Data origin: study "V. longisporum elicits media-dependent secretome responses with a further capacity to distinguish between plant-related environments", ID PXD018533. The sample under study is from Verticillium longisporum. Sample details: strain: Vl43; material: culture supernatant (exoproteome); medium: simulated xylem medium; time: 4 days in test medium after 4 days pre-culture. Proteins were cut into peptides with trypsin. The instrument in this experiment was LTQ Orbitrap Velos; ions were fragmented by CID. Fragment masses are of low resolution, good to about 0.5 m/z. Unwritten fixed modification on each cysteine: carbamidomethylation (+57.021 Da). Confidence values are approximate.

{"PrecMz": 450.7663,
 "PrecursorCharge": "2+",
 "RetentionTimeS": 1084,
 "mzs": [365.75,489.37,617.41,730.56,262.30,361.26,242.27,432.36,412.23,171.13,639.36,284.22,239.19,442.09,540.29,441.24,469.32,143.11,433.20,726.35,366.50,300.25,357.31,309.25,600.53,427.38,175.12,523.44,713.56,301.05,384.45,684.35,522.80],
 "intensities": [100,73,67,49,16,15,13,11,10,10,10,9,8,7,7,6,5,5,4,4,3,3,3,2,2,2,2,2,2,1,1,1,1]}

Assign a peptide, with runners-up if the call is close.
AVIQGAVSR (near certain, 99%)

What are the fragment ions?
143.11,a2
171.13,b2
175.12,y1
262.30,y2
284.22,b3
300.25,y6-H2O^2
309.25,y6^2
361.26,y3
365.75,y7^2
412.23,b4
432.36,y4
433.20,y4 iso1
441.24,a5
469.32,b5
489.37,y5
540.29,b6
617.41,y6
639.36,b7
726.35,b8
730.56,y7

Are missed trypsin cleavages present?
No missed sites.